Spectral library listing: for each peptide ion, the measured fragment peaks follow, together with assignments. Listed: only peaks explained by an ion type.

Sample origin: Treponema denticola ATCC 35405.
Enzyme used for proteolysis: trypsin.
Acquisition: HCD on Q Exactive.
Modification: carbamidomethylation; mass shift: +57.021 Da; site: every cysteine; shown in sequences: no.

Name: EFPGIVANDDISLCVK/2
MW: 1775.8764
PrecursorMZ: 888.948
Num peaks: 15
120.081 100 Imm-F
129.102 54 y_1-H2O
133.043 64 Imm-C(cam)
147.113 25 y_1
249.124 38 a_2
268.166 77 int PGI
367.235 16 int PGIV
406.212 42 y_3
519.299 18 y_4
606.330 35 y_5
719.414 17 y_6
834.444 16 y_7
1063.511 20 y_9
1134.548 39 y_10
1233.619 25 y_11
Confidence: 99%

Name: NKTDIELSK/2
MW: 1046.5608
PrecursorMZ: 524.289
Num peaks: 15
129.102 100 y_1-H2O
130.086 26 y_1-NH3
147.113 35 y_1
216.134 7 y_2-H2O
226.119 30 b_2-NH3
234.145 21 y_2
327.167 9 b_3-NH3
330.166 8 int TDI
347.230 12 y_3
358.161 6 int DIE
458.264 7 y_4-H2O
459.210 12 int TDIE
589.359 6 y_5
704.383 8 y_6
805.428 18 y_7
Confidence: 99%

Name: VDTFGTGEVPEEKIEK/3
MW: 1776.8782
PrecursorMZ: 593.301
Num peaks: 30
120.081 72 Imm-F
129.102 84 y_1-H2O
130.086 24 y_1-NH3
147.113 36 y_1
159.077 23 int GT
187.072 31 int GE
187.108 41 a_2
199.108 14 int PE-CO
215.103 59 b_2
217.082 13 int DT
221.129 59 int TF-CO
227.103 24 int PE
249.124 14 int TF
258.145 31 y_2-H2O
276.156 12 y_2
298.140 14 b_3-H2O
306.146 11 int TFG
316.151 13 b_3
345.140 15 int GTGE
356.145 40 int PEE
389.239 13 y_3
436.740 32 y_7²⁺
484.241 51 int PEEK
517.335 18 y_4
597.326 35 int PEEKI
646.379 20 y_5
726.368 25 int PEEKIE
775.421 12 y_6
872.473 100 y_7
971.544 12 y_8
Confidence: 99%

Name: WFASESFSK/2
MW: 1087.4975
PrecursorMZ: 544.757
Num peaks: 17
120.081 49 Imm-F
129.103 44 y_1-H2O
130.086 20 y_1-NH3
147.113 31 y_1
159.092 100 Imm-W
199.071 8 int SE-H2O
207.113 7 int SF-CO
216.135 13 y_2-H2O
217.081 10 int SE
234.146 34 y_2
235.108 8 int SF
306.161 25 a_2
381.214 18 y_3
468.246 23 y_4
684.321 17 y_6
755.358 26 y_7
902.426 14 y_8
Confidence: 99%